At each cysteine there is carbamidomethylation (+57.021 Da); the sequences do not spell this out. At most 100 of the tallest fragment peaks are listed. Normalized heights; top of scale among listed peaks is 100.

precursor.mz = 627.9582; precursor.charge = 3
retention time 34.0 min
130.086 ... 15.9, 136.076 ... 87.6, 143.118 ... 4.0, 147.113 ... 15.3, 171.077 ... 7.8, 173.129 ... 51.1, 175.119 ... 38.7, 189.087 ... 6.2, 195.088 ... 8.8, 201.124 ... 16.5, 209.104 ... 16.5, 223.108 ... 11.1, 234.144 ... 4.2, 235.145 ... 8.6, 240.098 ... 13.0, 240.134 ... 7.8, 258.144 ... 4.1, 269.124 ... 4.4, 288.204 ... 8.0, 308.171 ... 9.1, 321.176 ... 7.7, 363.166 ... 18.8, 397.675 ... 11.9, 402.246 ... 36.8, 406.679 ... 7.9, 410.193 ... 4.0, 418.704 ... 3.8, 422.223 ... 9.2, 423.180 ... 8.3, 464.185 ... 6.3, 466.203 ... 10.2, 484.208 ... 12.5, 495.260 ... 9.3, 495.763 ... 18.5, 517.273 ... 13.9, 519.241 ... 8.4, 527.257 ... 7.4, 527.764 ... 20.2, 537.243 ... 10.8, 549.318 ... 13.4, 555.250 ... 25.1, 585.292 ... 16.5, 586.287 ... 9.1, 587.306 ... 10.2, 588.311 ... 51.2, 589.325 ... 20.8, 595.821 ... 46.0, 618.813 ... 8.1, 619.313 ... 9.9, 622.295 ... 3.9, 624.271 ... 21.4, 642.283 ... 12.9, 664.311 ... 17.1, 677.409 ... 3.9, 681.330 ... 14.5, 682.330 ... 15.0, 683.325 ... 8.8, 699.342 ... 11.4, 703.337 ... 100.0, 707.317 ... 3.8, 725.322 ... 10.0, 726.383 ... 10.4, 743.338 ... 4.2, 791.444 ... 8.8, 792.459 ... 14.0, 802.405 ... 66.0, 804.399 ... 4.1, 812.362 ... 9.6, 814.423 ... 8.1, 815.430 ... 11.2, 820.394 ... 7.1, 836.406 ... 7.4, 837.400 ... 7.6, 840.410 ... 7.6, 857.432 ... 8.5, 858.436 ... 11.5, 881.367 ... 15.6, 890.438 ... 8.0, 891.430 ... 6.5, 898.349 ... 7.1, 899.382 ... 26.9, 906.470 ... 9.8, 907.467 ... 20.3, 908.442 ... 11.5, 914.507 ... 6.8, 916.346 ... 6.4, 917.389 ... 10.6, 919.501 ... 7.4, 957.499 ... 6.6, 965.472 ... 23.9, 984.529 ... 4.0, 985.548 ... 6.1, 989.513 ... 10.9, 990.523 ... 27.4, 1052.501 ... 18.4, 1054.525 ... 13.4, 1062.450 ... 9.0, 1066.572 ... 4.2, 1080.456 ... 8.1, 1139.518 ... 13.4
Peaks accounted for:
- 175.119: y1
- 288.204: y2
- 402.246: y3
- 517.273: y4
- 588.311: y5
- 703.337: y6
- 802.405: y7
- 965.472: y8
- 1052.501: y9
- 664.311: y12^2
- 195.088: b2
- 555.250: b6
- 642.283: b7
- 743.338: b8
- 917.389: b10
- 1080.456: b11
- 466.203: b5-18
- 537.243: b6-18
- 269.124: b6-18^2
- 624.271: b7-18
- 725.322: b8-18
- 363.166: b8-18^2
- 812.362: b9-18
- 406.679: b9-18^2
- 899.382: b10-18
- 1062.450: b11-18
- 527.257: a6
- 171.077: int(TS-18)
- 189.087: int(TS)
- 136.076: imm. Y
ID: HGTSTASTSSYVDADNLR
Match probability: 99%
PTMs: none
Chemical formula: C76H120N24O32
Theoretical neutral mass: 1880.8500 Da
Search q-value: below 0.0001
Protein: DH domain-containing protein (DPMN_124233, A0A9D4JS03)
Species: Dreissena polymorpha
Measured neutral mass: 1880.853 Da
Stretches of unproven order: H1-G2, T3-A6

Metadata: The biological source of the sample is Dreissena polymorpha. Peptides were produced with trypsin as the protease. Mass spectrometer used: Q Exactive.